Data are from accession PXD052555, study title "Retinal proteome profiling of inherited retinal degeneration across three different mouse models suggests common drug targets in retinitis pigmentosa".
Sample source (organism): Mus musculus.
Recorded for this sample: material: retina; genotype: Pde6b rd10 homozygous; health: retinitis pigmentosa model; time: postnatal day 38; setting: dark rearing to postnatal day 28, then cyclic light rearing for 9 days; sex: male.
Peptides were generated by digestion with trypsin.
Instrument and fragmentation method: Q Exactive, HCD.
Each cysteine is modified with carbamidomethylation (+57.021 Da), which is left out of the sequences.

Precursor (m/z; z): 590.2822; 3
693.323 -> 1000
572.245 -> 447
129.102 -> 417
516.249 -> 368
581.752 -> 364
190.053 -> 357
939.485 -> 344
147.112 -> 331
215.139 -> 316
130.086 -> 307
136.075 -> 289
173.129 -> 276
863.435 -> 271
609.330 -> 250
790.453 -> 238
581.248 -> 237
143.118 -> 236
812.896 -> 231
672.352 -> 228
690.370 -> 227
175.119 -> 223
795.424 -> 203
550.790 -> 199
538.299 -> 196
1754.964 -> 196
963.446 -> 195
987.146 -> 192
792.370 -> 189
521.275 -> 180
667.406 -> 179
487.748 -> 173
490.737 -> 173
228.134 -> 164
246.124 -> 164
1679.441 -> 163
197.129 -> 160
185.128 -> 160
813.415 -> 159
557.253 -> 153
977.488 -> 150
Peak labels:
147.112,y1 +K
521.275,y4 +CLT
693.323,y6 +GD
863.435,y8 +GL
977.488,y9 +N
812.896,y14^2
516.249,b5
792.370,b7 +EF
963.446,b9 +NG
129.102,y1-18
130.086,y1-17
228.134,int. GLG
Best match: GSSQREFNGLGDCLTK
Posterior probability: 99%
Runners-up: none close
Modifications: only the fixed ones | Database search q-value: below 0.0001 | Neutral mass: 1767.825 Da | Stretches of unproven order: G1-S2, S3-R5, E6-F7, G11-D12, C13-T15